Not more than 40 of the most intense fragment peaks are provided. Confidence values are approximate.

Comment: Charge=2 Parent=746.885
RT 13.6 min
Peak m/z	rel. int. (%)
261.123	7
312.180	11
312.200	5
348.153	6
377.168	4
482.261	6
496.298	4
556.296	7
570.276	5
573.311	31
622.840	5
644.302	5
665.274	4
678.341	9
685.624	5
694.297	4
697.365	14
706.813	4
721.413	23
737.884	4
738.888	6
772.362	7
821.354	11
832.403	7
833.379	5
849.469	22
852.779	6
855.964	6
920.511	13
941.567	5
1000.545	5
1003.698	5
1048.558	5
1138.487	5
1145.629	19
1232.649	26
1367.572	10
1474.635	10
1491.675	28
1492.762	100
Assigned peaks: 312.180 [y2] | 496.298 [y4] | 721.413 [y6] | 849.469 [y7] | 920.511 [y8] | 1048.558 [y9] | 1145.629 [y10] | 573.311 [y10(2+)] | 1232.649 [y11] | 261.123 [b2] | 348.153 [b3] | 644.302 [b6] | 772.362 [b7] | 737.884 [precursor-H2O(2+)] | 1492.762 [precursor]
Best candidate: PYSPQAQPQAIHR
Conf.: 0.99
Modified residues: none; Molecular formula: C66H101N21O19; Theoretical neutral mass: 1491.7583 Da; Explained intensity: 61%; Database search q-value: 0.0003; Measured neutral mass: 1491.755 Da

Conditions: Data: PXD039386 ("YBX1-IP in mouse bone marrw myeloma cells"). The sample originates from Mus musculus. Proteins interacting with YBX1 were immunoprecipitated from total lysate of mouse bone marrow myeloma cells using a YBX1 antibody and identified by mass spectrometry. The digest was prepared with trypsin. The instrument was Q Exactive HF, and the fragmentation method was CID.